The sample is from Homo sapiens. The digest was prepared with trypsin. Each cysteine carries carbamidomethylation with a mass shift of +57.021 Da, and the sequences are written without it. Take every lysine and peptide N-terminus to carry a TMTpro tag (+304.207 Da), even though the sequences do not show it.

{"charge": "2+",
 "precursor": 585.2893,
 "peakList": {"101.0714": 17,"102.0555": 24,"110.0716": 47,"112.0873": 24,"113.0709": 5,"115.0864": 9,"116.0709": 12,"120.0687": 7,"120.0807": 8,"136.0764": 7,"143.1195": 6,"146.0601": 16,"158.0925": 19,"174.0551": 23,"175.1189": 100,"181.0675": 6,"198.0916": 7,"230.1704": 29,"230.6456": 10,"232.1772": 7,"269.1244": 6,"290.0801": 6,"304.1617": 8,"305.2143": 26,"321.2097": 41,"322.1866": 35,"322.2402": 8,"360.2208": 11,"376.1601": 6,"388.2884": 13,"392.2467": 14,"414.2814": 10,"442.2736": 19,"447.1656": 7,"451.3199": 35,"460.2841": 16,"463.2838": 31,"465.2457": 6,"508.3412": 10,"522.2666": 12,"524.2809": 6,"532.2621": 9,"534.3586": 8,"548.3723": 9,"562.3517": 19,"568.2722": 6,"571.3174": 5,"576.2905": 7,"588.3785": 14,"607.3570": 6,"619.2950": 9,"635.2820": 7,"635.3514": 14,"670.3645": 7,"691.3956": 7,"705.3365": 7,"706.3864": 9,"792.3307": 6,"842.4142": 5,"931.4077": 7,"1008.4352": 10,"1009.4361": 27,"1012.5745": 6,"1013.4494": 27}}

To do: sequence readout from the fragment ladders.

A neutral mass of 1168.564 Da follows from the precursor at m/z 585.2893 with charge 2+.

With water plus a proton (19.018) as the starting point, the y ladder from the C-terminus reads:
y1 175.1189: +156.1011 = R
y2 304.1617: +129.0428 = E
y ion 705.3365: +401.1748 = residues not identified by this step
Gap from the last y ion to MH+: 464.23 = C(+57.02) with the terminal +304.21

b ladder, starting at 1.007 for a proton, read from the N-terminus:
b1 465.2457: +464.2384 = C(+57.02) with the terminal +304.21
b2 522.2666: +57.0209 = G
b3 635.3514: +113.0848 = L/I
b4 706.3864: +71.0350 = A
MH+ less water exceeds the last b ion by 445.17, corresponding to residues not identified by this step

Joining the ladders at b 706.3864 and y 304.1617: 160.03 = C(+57.02)

Result: CGLACER, 1168.565 Da (calculated). The ladders do not distinguish L from I.

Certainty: 0.98
Peaks accounted for:
102.0555	imm(E)
112.0873	imm(R-NH3)
158.0925	y1-NH3+
175.1189	y1+
304.1617	y2+
305.2143	whole tag
447.1656	y3-NH3+
465.2457	b1+
522.2666	b2+
576.2905	precursor-H2O++
607.3570	a3+
635.3514	b3+
705.3365	y6+
706.3864	b4+